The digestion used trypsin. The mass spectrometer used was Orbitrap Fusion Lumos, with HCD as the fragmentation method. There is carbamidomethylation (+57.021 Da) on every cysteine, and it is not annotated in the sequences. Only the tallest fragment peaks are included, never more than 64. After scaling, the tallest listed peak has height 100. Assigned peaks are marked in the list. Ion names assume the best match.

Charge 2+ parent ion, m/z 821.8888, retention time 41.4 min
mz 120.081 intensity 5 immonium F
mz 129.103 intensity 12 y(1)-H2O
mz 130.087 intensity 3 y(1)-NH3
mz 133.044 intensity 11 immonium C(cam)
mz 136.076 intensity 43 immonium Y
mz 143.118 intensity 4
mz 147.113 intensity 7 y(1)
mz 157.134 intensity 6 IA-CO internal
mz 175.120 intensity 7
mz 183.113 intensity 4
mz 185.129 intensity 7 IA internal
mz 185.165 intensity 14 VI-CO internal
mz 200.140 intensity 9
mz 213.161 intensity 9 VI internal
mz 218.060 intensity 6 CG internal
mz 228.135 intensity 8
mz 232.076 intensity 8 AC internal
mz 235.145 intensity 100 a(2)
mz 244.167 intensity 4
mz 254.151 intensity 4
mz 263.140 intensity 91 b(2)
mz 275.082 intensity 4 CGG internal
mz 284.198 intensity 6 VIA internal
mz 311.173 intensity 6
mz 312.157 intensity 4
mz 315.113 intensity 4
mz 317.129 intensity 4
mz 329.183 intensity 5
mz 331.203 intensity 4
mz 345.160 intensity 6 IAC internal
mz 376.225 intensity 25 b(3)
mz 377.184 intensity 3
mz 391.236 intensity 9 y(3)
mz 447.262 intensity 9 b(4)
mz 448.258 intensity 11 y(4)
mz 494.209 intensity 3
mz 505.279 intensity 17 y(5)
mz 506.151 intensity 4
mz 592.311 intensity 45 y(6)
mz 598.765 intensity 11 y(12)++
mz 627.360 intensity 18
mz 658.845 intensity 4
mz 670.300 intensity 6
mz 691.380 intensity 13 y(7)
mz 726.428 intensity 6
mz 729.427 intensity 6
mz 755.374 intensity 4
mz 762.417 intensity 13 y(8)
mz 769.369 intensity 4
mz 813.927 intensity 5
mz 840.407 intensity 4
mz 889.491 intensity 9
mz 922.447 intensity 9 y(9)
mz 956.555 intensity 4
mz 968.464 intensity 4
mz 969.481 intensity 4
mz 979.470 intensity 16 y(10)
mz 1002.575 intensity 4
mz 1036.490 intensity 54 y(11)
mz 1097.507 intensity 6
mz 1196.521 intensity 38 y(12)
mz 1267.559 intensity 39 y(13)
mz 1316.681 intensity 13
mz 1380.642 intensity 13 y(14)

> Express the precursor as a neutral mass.
From (m/z − 1.00728) × 2 we get 1641.763 Da.

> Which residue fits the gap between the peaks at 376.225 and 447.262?
A residue mass of 71.037, that of alanine (A), matches the observed gap of 71.037.

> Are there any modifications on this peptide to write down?
No.

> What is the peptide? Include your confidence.
YVIACGGCAVSGGPFK
Confidence: high

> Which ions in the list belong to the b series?
b2, b3 and b4.

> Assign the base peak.
You are looking at a(2) at m/z 235.145, which corresponds to the first 2 residues (YV), charge 1+, minus CO.